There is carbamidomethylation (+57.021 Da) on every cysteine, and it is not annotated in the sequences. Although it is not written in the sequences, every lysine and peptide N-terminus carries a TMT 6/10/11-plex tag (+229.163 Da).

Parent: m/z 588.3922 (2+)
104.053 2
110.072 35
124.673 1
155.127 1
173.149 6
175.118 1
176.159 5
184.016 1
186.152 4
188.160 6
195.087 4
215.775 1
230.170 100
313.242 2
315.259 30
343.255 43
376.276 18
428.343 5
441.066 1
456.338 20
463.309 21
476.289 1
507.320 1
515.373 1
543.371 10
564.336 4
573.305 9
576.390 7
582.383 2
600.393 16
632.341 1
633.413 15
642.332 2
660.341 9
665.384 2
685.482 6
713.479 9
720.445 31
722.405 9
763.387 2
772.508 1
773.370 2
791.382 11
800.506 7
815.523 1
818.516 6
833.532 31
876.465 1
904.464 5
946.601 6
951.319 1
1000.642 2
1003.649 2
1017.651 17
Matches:
- LLSGLSK: 0.99
Modified residues: only the fixed ones
Chemical formula: C48[13C]8H100N10[15N]2O14
Monoisotopic mass: 1174.7691 Da
Mass error: +0.6 ppm
Share of listed intensity explained: 69%
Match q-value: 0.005
Observed mass: 1174.770 Da
Residues whose order the peaks leave open: none
Peak identities:
230.170  intact tag
315.259  a1+
343.255  b1+
376.276  y1+
428.343  a2+
456.338  b2+
463.309  y2+
515.373  a3+
543.371  b3+
576.390  y3+
582.383  b4-H2O+
600.393  b4+
633.413  y4+
685.482  a5+
713.479  b5+
720.445  y5+
772.508  a6+
800.506  b6+
815.523  y6-H2O+
833.532  y6+

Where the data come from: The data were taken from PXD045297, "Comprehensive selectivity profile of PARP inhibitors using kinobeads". The sample derives from Homo sapiens. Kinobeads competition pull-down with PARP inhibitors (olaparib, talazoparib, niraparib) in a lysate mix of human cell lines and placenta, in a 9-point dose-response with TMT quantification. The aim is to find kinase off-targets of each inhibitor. Sample details: material: lysate mix of HEK293, K-562, HepG2 cells and placenta; method: kinobeads pull-down, TMT labelled. Cleaved with trypsin.